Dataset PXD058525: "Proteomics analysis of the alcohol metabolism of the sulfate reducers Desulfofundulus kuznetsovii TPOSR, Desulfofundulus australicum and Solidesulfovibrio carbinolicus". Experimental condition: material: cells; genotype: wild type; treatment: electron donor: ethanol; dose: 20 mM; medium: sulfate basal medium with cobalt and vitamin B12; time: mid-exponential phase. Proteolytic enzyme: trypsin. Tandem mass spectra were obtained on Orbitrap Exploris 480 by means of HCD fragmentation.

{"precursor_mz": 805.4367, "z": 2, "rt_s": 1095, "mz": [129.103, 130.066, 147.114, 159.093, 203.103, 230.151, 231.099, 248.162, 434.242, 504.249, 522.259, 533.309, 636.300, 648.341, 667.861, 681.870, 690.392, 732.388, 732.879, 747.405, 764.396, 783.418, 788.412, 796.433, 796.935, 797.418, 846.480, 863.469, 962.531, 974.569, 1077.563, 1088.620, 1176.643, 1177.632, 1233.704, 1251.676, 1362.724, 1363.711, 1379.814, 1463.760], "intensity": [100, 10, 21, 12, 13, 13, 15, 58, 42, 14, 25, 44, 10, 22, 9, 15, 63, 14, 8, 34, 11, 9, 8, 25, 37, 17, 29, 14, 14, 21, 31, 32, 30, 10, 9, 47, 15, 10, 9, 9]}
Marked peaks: 147.114 [y1] | 248.162 [y2] | 434.242 [y3] | 533.309 [y4] | 648.341 [y5] | 747.405 [y6] | 846.480 [y7] | 974.569 [y8] | 1088.620 [y9] | 1251.676 [y10] | 690.392 [y11++] | 231.099 [b2] | 522.259 [b4] | 636.300 [b5] | 764.396 [b6] | 863.469 [b7] | 962.531 [b8] | 1077.563 [b9] | 1176.643 [b10] | 1362.724 [b11] | 1463.760 [b12] | 732.388 [b12++] | 129.103 [y1-H2O] | 230.151 [y2-H2O] | 681.870 [y11-NH3++] | 504.249 [b4-H2O] | 203.103 [a2] | 796.433 [precursor-H2O++] | 796.935 [precursor-NH3++] | 159.093 [immonium W]
Interpretation: TEKYNKVVDVWTK
Est. probability: 99%
Calculated monoisotopic mass: 1608.8512 Da
Precursor error: +4.8 ppm
Cleavages seen: 11 of 12
Protein match: DNA-directed RNA polymerase subunit beta' (rpoC, A0A4P6HIE3)
Residues whose order the peaks leave open: T1-E2